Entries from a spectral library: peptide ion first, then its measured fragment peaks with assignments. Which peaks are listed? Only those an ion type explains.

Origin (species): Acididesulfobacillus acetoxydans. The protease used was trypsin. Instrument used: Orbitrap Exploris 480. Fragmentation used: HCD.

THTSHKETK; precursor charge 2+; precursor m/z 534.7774
<peak mz="110.072" i="106"/> = imm. H
<peak mz="129.103" i="210"/> = y1-H2O
<peak mz="130.087" i="57"/> = y1-NH3
<peak mz="147.114" i="136"/> = y1
<peak mz="211.120" i="148"/> = a2
<peak mz="221.106" i="52"/> = b2-H2O
<peak mz="230.151" i="75"/> = y2-H2O
<peak mz="239.115" i="984"/> = b2
<peak mz="248.162" i="311"/> = y2
<peak mz="266.163" i="53"/> = int HK
<peak mz="340.164" i="145"/> = b3
<peak mz="359.194" i="82"/> = y3-H2O
<peak mz="377.205" i="74"/> = y3
<peak mz="452.719" i="70"/> = b8-H2O(2+)
<peak mz="454.244" i="92"/> = int TSHK
<peak mz="461.722" i="81"/> = b8(2+)
<peak mz="475.250" i="196"/> = y8-H2O(2+)
<peak mz="484.255" i="325"/> = y8(2+)
<peak mz="505.298" i="104"/> = y4
<peak mz="525.773" i="717"/> = precursor-H2O(2+)
<peak mz="564.254" i="49"/> = b5
<peak mz="642.358" i="91"/> = y5
<peak mz="692.347" i="92"/> = b6
<peak mz="729.391" i="289"/> = y6
<peak mz="803.384" i="164"/> = b7-H2O
<peak mz="812.432" i="180"/> = y7-H2O
<peak mz="821.391" i="130"/> = b7
<peak mz="830.442" i="1000"/> = y7
<peak mz="904.437" i="52"/> = b8-H2O
<peak mz="922.434" i="77"/> = b8
P(correct): 0.99

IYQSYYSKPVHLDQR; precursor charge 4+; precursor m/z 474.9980
<peak mz="110.072" i="145"/> = imm. H
<peak mz="136.076" i="1000"/> = imm. Y
<peak mz="175.120" i="93"/> = y1
<peak mz="216.135" i="114"/> = int SK
<peak mz="223.109" i="91"/> = int SY-CO
<peak mz="249.161" i="221"/> = a2
<peak mz="251.104" i="51"/> = int SY
<peak mz="292.133" i="124"/> = int YQ
<peak mz="303.179" i="377"/> = y2
<peak mz="334.679" i="114"/> = y5(2+)
<peak mz="418.207" i="47"/> = y3
<peak mz="432.741" i="128"/> = y7(2+)
<peak mz="469.252" i="53"/> = y11(3+)
<peak mz="496.791" i="91"/> = y8(2+)
<peak mz="531.295" i="121"/> = y4
<peak mz="540.307" i="119"/> = y9(2+)
<peak mz="621.836" i="149"/> = y10(2+)
<peak mz="668.352" i="110"/> = y5
<peak mz="703.364" i="155"/> = y11(2+)
<peak mz="746.889" i="202"/> = y12(2+)
<peak mz="802.408" i="82"/> = y13-NH3(2+)
<peak mz="864.476" i="379"/> = y7
P(correct): 0.99